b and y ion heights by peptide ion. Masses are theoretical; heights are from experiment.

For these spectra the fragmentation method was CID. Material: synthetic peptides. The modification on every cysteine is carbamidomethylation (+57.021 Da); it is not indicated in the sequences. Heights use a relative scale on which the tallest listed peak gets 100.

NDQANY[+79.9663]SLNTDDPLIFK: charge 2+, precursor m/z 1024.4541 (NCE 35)
294.18 | 8 "y2" / 358.14 | 8 "b3" / 407.27 | 13 "y3" / 429.17 | 15 "b4" / 474.76 | 1 "y8^2" / 520.35 | 16 "y4" / 531.78 | 1 "y9^2" / 543.22 | 7 "b5" / 588.32 | 23 "y10^2" / 617.40 | 95 "y5" /
631.83 | 4 "y11^2" / 732.43 | 32 "y6" / 753.35 | 4 "y12^2" / 786.25 | 38 "b6" / 810.37 | 5 "y13^2" / 845.89 | 10 "y14^2" / 847.46 | 29 "y7" / 873.28 | 8 "b7" / 909.92 | 22 "y15^2" / 948.50 | 60 "y8" /
967.43 | 19 "y16^2" / 986.36 | 25 "b8" / 1062.55 | 74 "y9" / 1100.40 | 19 "b9" / 1175.63 | 30 "y10" / 1201.45 | 16 "b10" / 1262.66 | 100 "y11" / 1316.48 | 22 "b11" / 1431.51 | 57 "b12" / 1505.69 | 26 "y12" /
1528.56 | 4 "b13" / 1619.74 | 33 "y13" / 1641.64 | 10 "b14" / 1690.77 | 20 "y14" / 1754.73 | 25 "b15" / 1901.80 | 8 "b16"

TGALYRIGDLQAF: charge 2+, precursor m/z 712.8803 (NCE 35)
230.11 | 2 "b3" / 237.12 | 4 "y2" / 343.20 | 3 "b4" / 365.18 | 6 "y3" / 478.27 | 6 "y4" / 506.26 | 4 "b5" / 530.79 | 3 "b10^2" / 541.79 | 1 "y9^2" / 593.29 | 4 "y5" / 594.82 | 48 "b11^2" /
598.33 | 8 "y10^2" / 630.34 | 100 "b12^2" / 633.85 | 3 "y11^2" / 650.31 | 9 "y6" / 662.36 | 25 "b6" / 763.40 | 12 "y7" / 775.45 | 18 "b7" / 832.47 | 11 "b8" / 919.50 | 10 "y8" / 947.49 | 10 "b9" /
1060.58 | 20 "b10" / 1082.56 | 12 "y9" / 1188.64 | 13 "b11" / 1195.65 | 2 "y10" / 1259.67 | 1 "b12"

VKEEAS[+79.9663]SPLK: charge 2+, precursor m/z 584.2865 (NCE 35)
228.17 | 3 "b2" / 357.25 | 3 "y3" / 444.28 | 3 "y4" / 454.69 | 1 "b8^2" / 486.26 | 5 "b4" / 534.75 | 100 "y9^2" / 557.29 | 3 "b5" / 611.28 | 2 "y5" / 940.40 | 3 "y8" / 1021.46 | 1 "b9"

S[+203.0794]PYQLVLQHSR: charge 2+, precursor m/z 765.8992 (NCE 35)
262.15 | 14 "y2" / 388.17 | 2 "b2" / 399.21 | 35 "y3" / 490.79 | 3 "y8^2" / 527.27 | 35 "y4" / 572.32 | 100 "y9^2" / 620.84 | 14 "y10^2" / 635.33 | 4 "b9^2" / 640.35 | 43 "y5" / 678.84 | 2 "b10^2" /
679.29 | 2 "b4" / 739.42 | 48 "y6" / 792.38 | 1 "b5" / 852.51 | 27 "y7" / 891.45 | 3 "b6" / 980.56 | 15 "y8" / 1004.53 | 2 "b7" / 1132.59 | 1 "b8" / 1143.63 | 13 "y9" / 1269.65 | 6 "b9" /
1356.68 | 3 "b10"

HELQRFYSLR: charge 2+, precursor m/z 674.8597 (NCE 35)
267.11 | 13 "b2" / 288.20 | 2 "y2" / 332.68 | 1 "b5^2" / 343.19 | 1 "y5^2" / 375.24 | 5 "y3" / 380.19 | 3 "b3" / 406.21 | 2 "b6^2" / 421.24 | 1 "y6^2" / 485.27 | 5 "y7^2" / 487.75 | 3 "b7^2" /
508.25 | 5 "b4" / 531.26 | 10 "b8^2" / 538.30 | 9 "y4" / 541.81 | 100 "y8^2" / 587.80 | 9 "b9^2" / 606.33 | 8 "y9^2" / 664.35 | 6 "b5" / 685.37 | 15 "y5" / 811.42 | 3 "b6" / 841.47 | 2 "y6" /
969.53 | 2 "y7" / 974.48 | 8 "b7" / 1061.52 | 5 "b8" / 1082.61 | 4 "y8" / 1174.60 | 32 "b9" / 1211.65 | 1 "y9"

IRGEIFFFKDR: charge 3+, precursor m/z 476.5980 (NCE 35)
175.12 | 16 "y1" / 209.62 | 1 "y3^2" / 270.19 | 2 "b2" / 283.16 | 20 "y4^2" / 290.15 | 13 "y2" / 327.21 | 1 "b3" / 356.69 | 43 "y5^2" / 358.71 | 5 "b6^2" / 418.24 | 63 "y3" / 430.23 | 26 "y6^2" /
432.24 | 7 "b7^2" / 456.26 | 26 "b4" / 486.77 | 12 "y7^2" / 505.78 | 1 "b8^2" / 551.29 | 3 "y8^2" / 565.31 | 100 "y4" / 569.34 | 62 "b5" / 579.80 | 11 "y9^2" / 627.34 | 17 "b10^2" / 657.85 | 1 "y10^2" /
712.38 | 52 "y5" / 716.41 | 67 "b6" / 859.45 | 5 "y6" / 863.48 | 24 "b7" / 1010.55 | 7 "b8"

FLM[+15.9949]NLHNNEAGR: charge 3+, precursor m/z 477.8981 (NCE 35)
261.16 | 8 "b2" / 303.18 | 4 "y3" / 386.69 | 2 "b6^2" / 399.19 | 4 "y7^2" / 408.20 | 2 "b3" / 432.22 | 2 "y4" / 443.72 | 2 "b7^2" / 455.73 | 2 "y8^2" / 500.74 | 1 "b8^2" / 512.75 | 13 "y9^2" /
546.26 | 2 "y5" / 565.26 | 3 "b9^2" / 586.27 | 100 "y10^2" / 635.32 | 1 "b5" / 642.81 | 18 "y11^2" / 660.31 | 3 "y6"

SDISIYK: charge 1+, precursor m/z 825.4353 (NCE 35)
310.18 | 18 "y2" / 316.15 | 3 "b3" / 403.18 | 6 "b4" / 423.26 | 8 "y3" / 510.29 | 12 "y4" / 516.27 | 6 "b5" / 623.38 | 100 "y5" / 679.33 | 6 "b6" / 738.40 | 2 "y6"